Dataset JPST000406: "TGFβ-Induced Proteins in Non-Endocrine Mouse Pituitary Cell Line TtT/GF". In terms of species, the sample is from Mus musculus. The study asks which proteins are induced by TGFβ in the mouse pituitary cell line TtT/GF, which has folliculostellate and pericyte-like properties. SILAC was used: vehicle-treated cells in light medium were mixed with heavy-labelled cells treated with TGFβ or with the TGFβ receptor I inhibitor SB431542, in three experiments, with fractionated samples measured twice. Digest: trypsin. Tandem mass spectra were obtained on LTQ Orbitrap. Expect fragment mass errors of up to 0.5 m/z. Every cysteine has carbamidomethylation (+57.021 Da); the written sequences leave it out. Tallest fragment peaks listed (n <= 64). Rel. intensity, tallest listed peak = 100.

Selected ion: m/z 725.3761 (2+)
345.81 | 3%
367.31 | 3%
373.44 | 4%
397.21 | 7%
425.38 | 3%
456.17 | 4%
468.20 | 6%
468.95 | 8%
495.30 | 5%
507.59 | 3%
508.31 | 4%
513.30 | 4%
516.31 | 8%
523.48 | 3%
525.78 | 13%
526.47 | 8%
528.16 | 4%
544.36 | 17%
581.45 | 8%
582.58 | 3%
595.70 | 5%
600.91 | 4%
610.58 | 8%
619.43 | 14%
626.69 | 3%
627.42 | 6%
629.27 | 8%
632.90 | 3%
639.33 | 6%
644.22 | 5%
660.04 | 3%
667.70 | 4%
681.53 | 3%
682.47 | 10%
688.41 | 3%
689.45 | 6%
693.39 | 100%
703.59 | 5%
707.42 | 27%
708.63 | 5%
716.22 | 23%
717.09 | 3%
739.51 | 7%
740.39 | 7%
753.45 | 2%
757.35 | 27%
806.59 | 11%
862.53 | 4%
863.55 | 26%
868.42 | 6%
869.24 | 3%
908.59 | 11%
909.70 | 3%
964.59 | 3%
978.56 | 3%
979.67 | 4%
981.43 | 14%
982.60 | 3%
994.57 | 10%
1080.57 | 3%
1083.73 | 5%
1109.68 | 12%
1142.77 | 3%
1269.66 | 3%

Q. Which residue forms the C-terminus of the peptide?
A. It is arginine (R).

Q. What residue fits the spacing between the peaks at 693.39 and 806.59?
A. The separation is 113.20, consistent with leucine or isoleucine (L/I) at residue mass 113.08.

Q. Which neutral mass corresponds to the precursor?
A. 1448.738 Da, from (m/z − 1.00728) × 2.

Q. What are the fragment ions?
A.
367.31: y3
456.17: b4
495.30: y5
619.43: y12(2+)
627.42: b6-NH3
644.22: b6
693.39: y7
716.22: precursor-H2O(2+)
739.51: b7-H2O
740.39: b7-NH3
757.35: b7
806.59: y8
863.55: y9
994.57: y10
1083.73: b11
1109.68: y11
1269.66: b13

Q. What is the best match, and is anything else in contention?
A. VLQDMGLPTGAEGR(+6.02), 99%

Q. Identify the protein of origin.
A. Interleukin enhancer-binding factor 3 (Ilf3, Q9Z1X4), residues 461 to 474.

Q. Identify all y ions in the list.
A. y3, y5, y7, y8, y9, y10, y11 and y12.